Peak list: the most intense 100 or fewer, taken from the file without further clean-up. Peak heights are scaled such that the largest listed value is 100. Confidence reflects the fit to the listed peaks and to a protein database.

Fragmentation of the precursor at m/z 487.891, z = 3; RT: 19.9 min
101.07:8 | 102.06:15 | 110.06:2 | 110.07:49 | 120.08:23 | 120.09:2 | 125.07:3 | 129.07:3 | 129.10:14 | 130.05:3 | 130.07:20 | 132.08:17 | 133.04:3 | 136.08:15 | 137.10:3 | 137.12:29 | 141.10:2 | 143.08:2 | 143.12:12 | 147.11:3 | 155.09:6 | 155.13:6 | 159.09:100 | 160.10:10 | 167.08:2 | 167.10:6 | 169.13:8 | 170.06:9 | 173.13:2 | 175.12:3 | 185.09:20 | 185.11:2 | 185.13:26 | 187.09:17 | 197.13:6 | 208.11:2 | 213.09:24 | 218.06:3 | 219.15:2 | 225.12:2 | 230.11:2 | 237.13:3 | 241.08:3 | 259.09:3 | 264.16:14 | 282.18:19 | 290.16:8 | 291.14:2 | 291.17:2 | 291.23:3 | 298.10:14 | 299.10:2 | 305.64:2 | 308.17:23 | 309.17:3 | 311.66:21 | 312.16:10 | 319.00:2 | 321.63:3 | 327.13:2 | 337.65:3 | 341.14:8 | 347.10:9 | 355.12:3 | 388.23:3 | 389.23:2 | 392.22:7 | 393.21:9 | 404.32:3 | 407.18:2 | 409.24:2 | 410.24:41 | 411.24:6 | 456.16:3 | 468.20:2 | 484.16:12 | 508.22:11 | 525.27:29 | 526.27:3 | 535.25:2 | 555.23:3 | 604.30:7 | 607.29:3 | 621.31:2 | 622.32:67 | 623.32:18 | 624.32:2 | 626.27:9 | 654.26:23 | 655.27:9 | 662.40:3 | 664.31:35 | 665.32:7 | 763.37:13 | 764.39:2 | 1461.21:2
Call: AVHC[+57.0215]GEWPDQPR[+10.0083]
Posterior probability: 0.99
Other possibilities: -
Modifications: carbamidomethylation on C4 and a heavy SILAC label on R12
Chemical formula: C56[13C]6H90N16[15N]4O19S
Theoretical neutral mass: 1460.6495 Da
Backbone bonds with an ion: 8 of 11
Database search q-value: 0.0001
From protein: Lysine-specific demethylase RSBN1L (RSBN1L, Q6PCB5)
Residues: 592-603
Stretches of unproven order: A1-H3, G5-E6
Assigned peaks: y1 (185.13); y2 (282.18); y3 (410.24); y4 (525.27); y5 (622.32); y5²⁺ (311.66); b3 (308.17); b4 (468.20); b6 (654.26); y3-H2O (392.22); y3-NH3 (393.21); b3-H2O (290.16); a2 (143.12); a6 (626.27); internal-PD-CO (185.09); internal-PD (213.09); internal-C[+57.0215]G (218.06); internal-VH (237.13); internal-HC[+57.0215] (298.10); internal-PDQ (341.14); internal-C[+57.0215]GE (347.10); internal-HC[+57.0215]G (355.12); internal-HC[+57.0215]GE (484.16); immonium Q (101.07); immonium E (102.06); immonium H (110.07); immonium C(cam) (133.04); immonium W (159.09); immonium W 13C (160.10); b3-H2O 13C (291.17); internal-HC[+57.0215] 13C (299.10); b3 13C (309.17); y3 13C (411.24); y4 13C (526.27); y5 13C (623.32); b6 13C (655.27)

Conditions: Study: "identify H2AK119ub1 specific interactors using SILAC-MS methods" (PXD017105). Species of origin: Homo sapiens. The sample: strain: HEK293T; material: nuclear extract pull-down; extract: mononucleosome pull-down, in-gel digest; bait: H2AK119ub1 mononucleosome and unmodified H2A mononucleosome mixed. Protein digestion was performed with trypsin. The fragmentation method was HCD, and the measurements were made on Q Exactive.